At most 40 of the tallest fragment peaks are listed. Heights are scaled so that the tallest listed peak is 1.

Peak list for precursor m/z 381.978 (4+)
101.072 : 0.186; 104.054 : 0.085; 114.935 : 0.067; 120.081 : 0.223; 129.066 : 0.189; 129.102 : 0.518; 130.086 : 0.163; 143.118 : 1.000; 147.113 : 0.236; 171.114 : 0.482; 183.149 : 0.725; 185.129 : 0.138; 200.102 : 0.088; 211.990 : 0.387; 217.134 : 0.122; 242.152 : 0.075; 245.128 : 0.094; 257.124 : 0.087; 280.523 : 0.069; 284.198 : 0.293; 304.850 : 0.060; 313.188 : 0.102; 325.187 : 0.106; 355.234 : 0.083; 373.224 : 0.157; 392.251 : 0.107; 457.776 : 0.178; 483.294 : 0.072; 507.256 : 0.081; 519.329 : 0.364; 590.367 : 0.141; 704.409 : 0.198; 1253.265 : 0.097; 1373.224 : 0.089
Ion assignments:
101.072,imm. Q
120.081,imm. F
129.102,y1-H2O+
130.086,y1-NH3+
143.118,a2+
147.113,y1+
171.114,b2+
185.129,internal-IA
200.102,internal-AQ
217.134,internal-PF-CO
245.128,internal-PF
257.124,internal-QQ
284.198,b3+
313.188,internal-IAQ
325.187,internal-PIN
355.234,b4+
373.224,internal-PFK
457.776,y8++
483.294,b5+
519.329,y4+
590.367,y5+
704.409,y6+
Best hit: AVIAQQPINAPFKK
Est. probability: 99%
PTMs: none | Elemental formula: C71H117N19O18 | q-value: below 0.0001 | From protein: DNA-directed RNA polymerase subunit beta' (rpoC, P37871) | Residues: 604-617 | Species: Bacillus subtilis | Measured neutral mass: 1523.883 Da

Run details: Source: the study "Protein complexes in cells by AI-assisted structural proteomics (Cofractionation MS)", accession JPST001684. Sample from Bacillus subtilis subsp. subtilis str. 168. The sample: strain: 168. Digest: trypsin. Acquisition instrument: Q Exactive.